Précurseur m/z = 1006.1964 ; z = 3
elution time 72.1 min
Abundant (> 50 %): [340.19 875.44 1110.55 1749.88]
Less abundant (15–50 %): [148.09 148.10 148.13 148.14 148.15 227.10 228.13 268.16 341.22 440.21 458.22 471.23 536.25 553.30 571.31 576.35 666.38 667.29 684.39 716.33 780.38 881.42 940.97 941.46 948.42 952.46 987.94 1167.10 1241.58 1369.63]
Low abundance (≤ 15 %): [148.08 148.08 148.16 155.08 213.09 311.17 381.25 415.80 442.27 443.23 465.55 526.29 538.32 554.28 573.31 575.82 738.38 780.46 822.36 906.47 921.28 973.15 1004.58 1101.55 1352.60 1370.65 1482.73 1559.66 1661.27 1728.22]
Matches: {"ETLNLLLPEIMPGLIQGYDNSESSVRK": 0.90}
Elemental formula: C132H218N34O44S | Monoisotopic mass: 3015.5587 Da | Precursor mass error: +2.9 ppm | Explained intensity: 61% | Backbone bonds with an ion: 11 of 26 | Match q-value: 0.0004 | Protein: CLIP-associating protein 2 (CLASP2, O75122) | Position in protein: 1212-1238 | Order taken from the database: E1-N4, P8-I10, P12-L14, G17-D19, N20-E22, S23-K27
Fragment annotation: int. PG = 155.08 | b2-H2O = 213.09 | int. PE = 227.10 | int. LN = 228.13 | int. PGL = 268.16 | int. LPE = 340.19 | int. LNL = 341.22 | int. PGLI = 381.25 | b4-H2O = 440.21 | int. TLNL = 442.27 | b4 = 458.22 | int. PEIM = 471.23 | b5-H2O = 553.30 | b5-NH3 = 554.28 | b5 = 571.31 | y5 = 576.35 | b6-H2O = 666.38 | b6 = 684.39 | b7-NH3 = 780.46 | y16(2+) = 875.44 | y8 = 906.47 | y17(2+) = 940.97 | y17(2+) iso1 = 941.46 | y20-H2O(2+) = 1101.55 | y20(2+) = 1110.55 | y21(2+) = 1167.10 | y11 = 1241.58 | y12-NH3 = 1352.60 | y12 = 1369.63 | y13 = 1482.73 | y16 = 1749.88

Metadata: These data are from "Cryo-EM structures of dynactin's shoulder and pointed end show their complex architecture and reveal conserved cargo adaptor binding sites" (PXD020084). The sample was obtained from Homo sapiens. Sample details: run type: fraction series; material: purified dynactin complex from brain; treatment: BS3 crosslinking; dose: 1.5 mM BS3; time: 2 hours crosslinking at 4 °C; extract: peptide size exclusion crosslink enrichment; fraction: SEC fraction 10. Proteolysis: trypsin. Measured on Orbitrap Fusion Lumos.